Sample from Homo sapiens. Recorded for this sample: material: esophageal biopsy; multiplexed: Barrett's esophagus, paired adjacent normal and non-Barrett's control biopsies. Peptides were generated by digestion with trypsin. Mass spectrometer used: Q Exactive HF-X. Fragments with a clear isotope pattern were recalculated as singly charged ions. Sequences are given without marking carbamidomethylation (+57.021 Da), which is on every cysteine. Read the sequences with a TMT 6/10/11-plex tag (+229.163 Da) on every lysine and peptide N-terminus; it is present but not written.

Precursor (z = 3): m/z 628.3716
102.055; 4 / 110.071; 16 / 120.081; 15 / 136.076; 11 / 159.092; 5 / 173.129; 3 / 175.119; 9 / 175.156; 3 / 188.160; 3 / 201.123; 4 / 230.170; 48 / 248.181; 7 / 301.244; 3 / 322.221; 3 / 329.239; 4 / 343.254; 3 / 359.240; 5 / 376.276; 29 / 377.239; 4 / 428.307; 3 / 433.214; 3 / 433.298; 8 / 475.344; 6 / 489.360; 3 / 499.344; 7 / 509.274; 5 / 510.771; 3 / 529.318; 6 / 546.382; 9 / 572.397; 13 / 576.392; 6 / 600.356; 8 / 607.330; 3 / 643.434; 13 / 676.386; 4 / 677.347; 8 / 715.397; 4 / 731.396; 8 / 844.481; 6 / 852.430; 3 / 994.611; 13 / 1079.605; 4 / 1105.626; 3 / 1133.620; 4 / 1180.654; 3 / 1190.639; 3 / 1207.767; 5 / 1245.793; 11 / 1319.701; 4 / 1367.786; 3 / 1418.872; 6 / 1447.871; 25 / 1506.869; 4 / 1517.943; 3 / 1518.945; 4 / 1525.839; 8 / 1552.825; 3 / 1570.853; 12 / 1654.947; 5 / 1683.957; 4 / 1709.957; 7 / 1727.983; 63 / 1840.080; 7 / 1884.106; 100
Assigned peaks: none made
Peptide call: not identified